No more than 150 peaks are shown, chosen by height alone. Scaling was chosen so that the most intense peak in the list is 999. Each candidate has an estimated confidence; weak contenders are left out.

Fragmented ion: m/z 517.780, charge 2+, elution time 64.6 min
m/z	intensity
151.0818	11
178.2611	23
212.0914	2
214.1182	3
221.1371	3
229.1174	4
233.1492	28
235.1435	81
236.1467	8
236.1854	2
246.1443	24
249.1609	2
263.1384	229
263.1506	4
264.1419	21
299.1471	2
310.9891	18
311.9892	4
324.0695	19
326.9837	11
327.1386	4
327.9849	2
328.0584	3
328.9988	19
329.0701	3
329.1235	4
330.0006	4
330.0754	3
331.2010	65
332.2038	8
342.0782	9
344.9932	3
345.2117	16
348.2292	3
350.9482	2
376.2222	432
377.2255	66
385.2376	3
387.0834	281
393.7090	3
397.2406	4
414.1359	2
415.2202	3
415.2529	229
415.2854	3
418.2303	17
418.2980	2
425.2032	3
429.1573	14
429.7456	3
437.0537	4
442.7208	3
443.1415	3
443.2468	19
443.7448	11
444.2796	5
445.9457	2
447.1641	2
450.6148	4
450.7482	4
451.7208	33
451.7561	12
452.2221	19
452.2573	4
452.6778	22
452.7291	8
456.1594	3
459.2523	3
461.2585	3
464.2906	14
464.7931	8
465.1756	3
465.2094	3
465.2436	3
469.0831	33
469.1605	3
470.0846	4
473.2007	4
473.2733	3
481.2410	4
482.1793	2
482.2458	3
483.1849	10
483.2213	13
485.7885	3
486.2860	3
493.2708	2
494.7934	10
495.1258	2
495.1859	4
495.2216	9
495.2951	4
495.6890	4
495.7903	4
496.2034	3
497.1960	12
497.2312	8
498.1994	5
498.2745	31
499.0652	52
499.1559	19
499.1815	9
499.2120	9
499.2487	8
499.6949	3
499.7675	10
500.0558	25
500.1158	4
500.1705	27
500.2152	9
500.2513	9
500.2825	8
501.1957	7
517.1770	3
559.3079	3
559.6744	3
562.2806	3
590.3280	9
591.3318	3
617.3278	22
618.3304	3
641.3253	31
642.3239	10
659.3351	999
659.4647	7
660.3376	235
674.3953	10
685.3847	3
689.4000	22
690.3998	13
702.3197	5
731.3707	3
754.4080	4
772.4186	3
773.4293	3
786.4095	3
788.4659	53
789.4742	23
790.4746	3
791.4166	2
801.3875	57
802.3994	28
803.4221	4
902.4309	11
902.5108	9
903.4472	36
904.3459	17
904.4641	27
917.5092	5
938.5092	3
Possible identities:
1) VYIPGSNATL	0.99
PTMs: none; Chemical formula: C47H75N11O15; Calculated mass: 1033.5444 Da; Cleavages seen: 7 of 9; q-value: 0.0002; Measured neutral mass: 1033.545 Da
Annotation: y(7) at 659.3351, b(3) at 376.2222, y(7) iso1 at 660.3376, b(2) at 263.1384, a(2) at 235.1435, b(3) iso1 at 377.2255, b(9) at 903.4472, y(7)-H2O at 641.3253, y(2) at 233.1492, b(6) at 617.3278, b(2) iso1 at 264.1419, y(4) at 418.2303, y(7)-H2O iso1 at 642.3239, a(2) iso1 at 236.1467, y(8)-H2O at 754.4080, y(6) at 562.2806, y(8) at 772.4186, b(4) at 473.2733, b(6) iso1 at 618.3304, b(7) at 731.3707, a(3) at 348.2292

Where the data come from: organism=Homo sapiens. Sample conditions: material: brain tumor tissue; clinical group: medulloblastoma; extract: HLA class I immunoprecipitation (W6/32). Take into account that no protease digestion was applied to these peptides. Precursors were fragmented using CID; instrument: Orbitrap Fusion Lumos.